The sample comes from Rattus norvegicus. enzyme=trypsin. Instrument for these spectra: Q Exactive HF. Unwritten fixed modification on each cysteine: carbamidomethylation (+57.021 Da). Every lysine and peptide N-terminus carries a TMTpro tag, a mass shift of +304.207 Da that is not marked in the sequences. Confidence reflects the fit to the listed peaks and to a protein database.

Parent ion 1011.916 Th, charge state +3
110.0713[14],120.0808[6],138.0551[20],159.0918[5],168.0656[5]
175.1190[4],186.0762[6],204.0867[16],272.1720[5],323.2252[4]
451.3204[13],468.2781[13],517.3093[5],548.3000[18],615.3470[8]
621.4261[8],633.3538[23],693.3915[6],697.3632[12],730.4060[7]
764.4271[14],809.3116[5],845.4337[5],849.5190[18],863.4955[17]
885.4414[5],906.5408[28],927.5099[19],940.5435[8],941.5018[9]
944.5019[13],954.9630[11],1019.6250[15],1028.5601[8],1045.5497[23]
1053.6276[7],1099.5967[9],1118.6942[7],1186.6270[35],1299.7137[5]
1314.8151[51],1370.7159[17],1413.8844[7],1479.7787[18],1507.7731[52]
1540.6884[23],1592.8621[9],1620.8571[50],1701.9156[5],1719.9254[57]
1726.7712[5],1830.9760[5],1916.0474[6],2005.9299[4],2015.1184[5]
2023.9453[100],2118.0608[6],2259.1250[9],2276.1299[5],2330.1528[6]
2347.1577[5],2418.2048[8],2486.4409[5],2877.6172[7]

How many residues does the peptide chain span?
23 residues in total.

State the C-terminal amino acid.
K (lysine).

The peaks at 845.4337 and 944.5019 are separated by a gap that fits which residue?
A residue mass of 99.0684, that of valine (V), matches the observed gap of 99.0682.

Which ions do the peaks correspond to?
1719.9254 (b13), 1507.7731 (b11), 1314.8151 (y10), 1620.8571 (b12), 906.5408 (y6), 1045.5497 (b7), 849.5190 (y5), 548.3000 (b2), 1479.7787 (a11), 1370.7159 (b10), 1019.6250 (y7), 110.0713 (H immonium), 451.3204 (y1), 944.5019 (b6), 1592.8621 (a12), 621.4261 (y3), 1118.6942 (y8), 1413.8844 (y11), 1916.0474 (b15), 2015.1184 (b16), 2486.4409 (y21), 845.4337 (b5), 1701.9156 (b13-H2O)

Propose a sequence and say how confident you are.
QDPEAVTPLDHLVPVVLGPMGLK 0.99

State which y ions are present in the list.
y1, y3, y5, y6, y7, y8, y10, y11 and y21.

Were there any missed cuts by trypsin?
The peptide contains none.